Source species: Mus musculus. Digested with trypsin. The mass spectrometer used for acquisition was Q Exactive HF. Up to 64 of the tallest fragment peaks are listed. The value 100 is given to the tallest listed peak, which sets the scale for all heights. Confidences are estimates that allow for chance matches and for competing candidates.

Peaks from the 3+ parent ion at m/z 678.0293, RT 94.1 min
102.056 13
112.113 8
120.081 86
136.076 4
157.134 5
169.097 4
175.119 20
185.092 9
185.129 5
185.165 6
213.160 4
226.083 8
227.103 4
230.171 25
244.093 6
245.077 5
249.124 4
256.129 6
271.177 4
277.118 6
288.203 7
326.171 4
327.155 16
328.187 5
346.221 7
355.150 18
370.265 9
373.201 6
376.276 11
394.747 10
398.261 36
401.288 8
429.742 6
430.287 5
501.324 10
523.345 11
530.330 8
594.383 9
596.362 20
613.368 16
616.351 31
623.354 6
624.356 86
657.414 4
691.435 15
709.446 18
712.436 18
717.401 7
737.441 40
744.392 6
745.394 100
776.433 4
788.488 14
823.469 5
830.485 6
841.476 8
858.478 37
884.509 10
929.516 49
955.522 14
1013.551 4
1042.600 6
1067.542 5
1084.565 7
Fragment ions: imm(E) = 102.056; imm(F) = 120.081; y1 = 175.119; cleaved tag = 230.171; y2-NH3 = 271.177; y2 = 288.203; a2 = 370.265; b2 = 398.261; y3 = 401.288; y4 = 530.330; a4 = 596.362; y5-CH4SO = 613.368; b4 = 624.356; a5 = 709.446; y6-CH4SO = 712.436; b5 = 737.441; y6 = 776.433; y7-CH4SO = 841.476; b6 = 884.509; y8-CH4SO = 955.522; b7 = 1013.551; y9-CH4SO = 1084.565
Best match: [+229.1629]-PAPEIFENEVM[+15.9949]ELLR 99%
Mods: a TMT 6/10/11-plex tag on the N-terminus and oxidation on M11 | Molecular formula: C88[13C]4H147N20[15N]O28S | Theoretical neutral mass: 2031.0550 Da | Explained intensity: 48% | Cleavages seen: 10 of 14 | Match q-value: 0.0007 | Source protein: Succinate dehydrogenase assembly factor 2, mitochondrial (Sdhaf2, Q8C6I2)